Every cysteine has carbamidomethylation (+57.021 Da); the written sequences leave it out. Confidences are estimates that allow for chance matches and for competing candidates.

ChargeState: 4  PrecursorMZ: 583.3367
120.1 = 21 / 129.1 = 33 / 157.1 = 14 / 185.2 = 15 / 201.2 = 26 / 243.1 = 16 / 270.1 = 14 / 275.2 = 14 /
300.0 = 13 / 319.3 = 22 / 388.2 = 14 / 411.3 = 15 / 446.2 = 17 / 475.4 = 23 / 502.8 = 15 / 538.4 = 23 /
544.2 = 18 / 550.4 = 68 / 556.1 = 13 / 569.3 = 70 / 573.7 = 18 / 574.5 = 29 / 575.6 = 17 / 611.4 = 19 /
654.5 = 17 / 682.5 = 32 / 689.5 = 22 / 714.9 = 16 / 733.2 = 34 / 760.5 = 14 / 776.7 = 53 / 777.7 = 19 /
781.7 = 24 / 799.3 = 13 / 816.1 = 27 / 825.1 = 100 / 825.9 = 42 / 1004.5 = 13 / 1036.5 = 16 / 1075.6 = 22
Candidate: VKLEVLPSFELADLSDVSIKK, 99%
Chemical formula: C107H180N24O33
Theoretical neutral mass: 2329.3145 Da
Share of listed intensity explained: 62%
Bond coverage: 11 of 20
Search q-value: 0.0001
Taxon: Methylorubrum extorquens
Precursor neutral mass: 2329.318 Da
Residues whose order the peaks leave open: V1-V5, F9-L11, D13-S15
Peak identities:
m/z 120.1: immonium F
m/z 129.1: y1-18
m/z 275.2: y2
m/z 388.2: y3
m/z 475.4: y4
m/z 502.8: y9^2
m/z 538.4: y10^2
m/z 550.4: y15^3
m/z 569.3: b5
m/z 574.5: y5
m/z 654.5: a6
m/z 682.5: b6
m/z 689.5: y6
m/z 733.2: y13^2
m/z 776.7: y14^2
m/z 816.1: y15-18^2
m/z 825.1: y15^2
m/z 1004.5: y9
m/z 1075.6: y10

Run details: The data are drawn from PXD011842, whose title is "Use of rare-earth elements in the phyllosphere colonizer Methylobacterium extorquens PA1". In terms of species, the sample is from Methylorubrum extorquens PA1. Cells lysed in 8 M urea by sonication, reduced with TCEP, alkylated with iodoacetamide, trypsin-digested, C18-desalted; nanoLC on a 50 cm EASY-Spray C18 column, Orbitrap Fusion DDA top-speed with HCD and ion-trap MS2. Sample conditions: strain: PA1; material: bacterial cells. Protease: trypsin. MS2 spectra: HCD, acquired on Orbitrap Fusion. The fragment scans are low resolution (about ±0.5 m/z).